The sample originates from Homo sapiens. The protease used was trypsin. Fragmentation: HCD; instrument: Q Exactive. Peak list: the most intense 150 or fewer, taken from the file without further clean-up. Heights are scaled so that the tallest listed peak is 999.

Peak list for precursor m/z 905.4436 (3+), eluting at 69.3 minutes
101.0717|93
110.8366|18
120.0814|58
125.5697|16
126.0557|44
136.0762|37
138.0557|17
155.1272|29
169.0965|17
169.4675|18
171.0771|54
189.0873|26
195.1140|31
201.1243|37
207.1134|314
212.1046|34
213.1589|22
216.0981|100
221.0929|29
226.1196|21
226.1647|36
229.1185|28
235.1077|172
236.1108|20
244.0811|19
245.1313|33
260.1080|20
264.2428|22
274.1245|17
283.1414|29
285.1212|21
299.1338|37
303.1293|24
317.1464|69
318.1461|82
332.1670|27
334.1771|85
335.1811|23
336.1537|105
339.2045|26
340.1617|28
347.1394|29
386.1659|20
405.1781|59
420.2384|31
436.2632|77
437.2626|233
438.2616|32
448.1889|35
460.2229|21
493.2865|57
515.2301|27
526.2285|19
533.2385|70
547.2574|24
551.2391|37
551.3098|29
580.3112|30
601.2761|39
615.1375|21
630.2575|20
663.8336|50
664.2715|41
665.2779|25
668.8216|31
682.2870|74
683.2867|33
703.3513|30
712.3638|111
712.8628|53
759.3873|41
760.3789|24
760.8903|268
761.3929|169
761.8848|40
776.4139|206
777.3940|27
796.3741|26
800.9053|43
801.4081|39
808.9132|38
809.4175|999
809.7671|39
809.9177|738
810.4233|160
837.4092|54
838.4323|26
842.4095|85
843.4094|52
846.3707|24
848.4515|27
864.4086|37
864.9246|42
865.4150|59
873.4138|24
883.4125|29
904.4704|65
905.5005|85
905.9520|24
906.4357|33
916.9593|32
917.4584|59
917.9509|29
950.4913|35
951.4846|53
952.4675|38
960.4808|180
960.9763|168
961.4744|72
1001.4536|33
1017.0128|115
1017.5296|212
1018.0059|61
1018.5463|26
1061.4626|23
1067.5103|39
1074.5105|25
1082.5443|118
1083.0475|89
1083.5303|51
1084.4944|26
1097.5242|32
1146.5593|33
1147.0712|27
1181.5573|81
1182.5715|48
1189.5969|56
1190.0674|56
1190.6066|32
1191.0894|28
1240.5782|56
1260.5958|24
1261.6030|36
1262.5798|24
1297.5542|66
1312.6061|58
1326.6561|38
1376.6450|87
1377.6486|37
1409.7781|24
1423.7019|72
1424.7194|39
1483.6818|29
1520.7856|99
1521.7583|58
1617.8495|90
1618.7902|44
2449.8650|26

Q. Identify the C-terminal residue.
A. Lysine, i.e. K.

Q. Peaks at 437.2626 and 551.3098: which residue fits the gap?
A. For a gap of 114.0472, the match is asparagine (N), with residue mass 114.0429.

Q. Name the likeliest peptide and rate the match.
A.
1) SFTSQMLSSQPPPHGDLGAPQNPNAK(+8) (prob. 99%)

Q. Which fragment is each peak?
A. y16²⁺ = 809.42, y16²⁺ isotope = 809.92, a2 = 207.11, y15²⁺ = 760.89, y4 = 437.26, y7 = 776.41, y19²⁺ = 960.48, b2 = 235.11, y15²⁺ isotope = 761.39, y19²⁺ isotope = 960.98, y16²⁺ 2nd isotope = 810.42, y21²⁺ = 1082.54, y20²⁺ = 1017.01, y14²⁺ = 712.36, b3 = 336.15, int. SQ = 216.10, y15 = 1520.79, immonium Q = 101.07, y16 = 1617.85, y21²⁺ isotope = 1083.05, b3-H2O = 318.15, y23-NH3²⁺ = 1181.56, b6 = 682.29, y14 = 1423.70, y19²⁺ 2nd isotope = 961.47, b5-H2O = 533.24, int. TSQ = 317.15, y18²⁺ isotope = 917.46, b4-H2O = 405.18, immonium F = 120.08, y23²⁺ = 1190.07, y12 = 1189.60, int. TS-H2O = 171.08, y14²⁺ isotope = 712.86, y19-H2O²⁺ = 951.48, y13²⁺ = 663.83, y16-NH3²⁺ = 800.91, y17-NH3²⁺ = 864.92, y7-NH3 = 759.39, b6-H2O = 664.27, y16-NH3²⁺ isotope = 801.41, int. PPPHGD = 601.28, y13 = 1326.66, b5 = 551.24, b8-H2O = 864.41, int. TSQ-H2O = 299.13, int. LS = 201.12, y2 = 226.16, int. TSQM = 448.19, int. NP = 212.10, b6 isotope = 683.29, int. ML = 245.13, y22²⁺ = 1146.56, y18²⁺ = 916.96, y4 isotope = 438.26, y12 isotope = 1190.61, int. PP = 195.11, y4-NH3 = 420.24, y14-H2O²⁺ = 703.35, y1 = 155.13, y5 = 551.31, int. PNA = 283.14, int. SQM = 347.14, int. DL = 229.12, int. PQN = 340.16, y22²⁺ isotope = 1147.07, int. TS = 189.09, int. LGAP = 339.20, b6-H2O isotope = 665.28, int. SSQ = 303.13, int. SQML = 460.22, int. SSQ-H2O = 285.12, int. QP = 226.12, int. QM = 260.11, b2 isotope = 236.11, int. AP = 169.10

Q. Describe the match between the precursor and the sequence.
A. With a calculated m/z of 905.4409, the error comes to +2.9 ppm.

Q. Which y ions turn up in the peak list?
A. y1, y2, y4, y5, y7, y12, y13, y14, y15, y16, y18, y19, y20, y21, y22 and y23.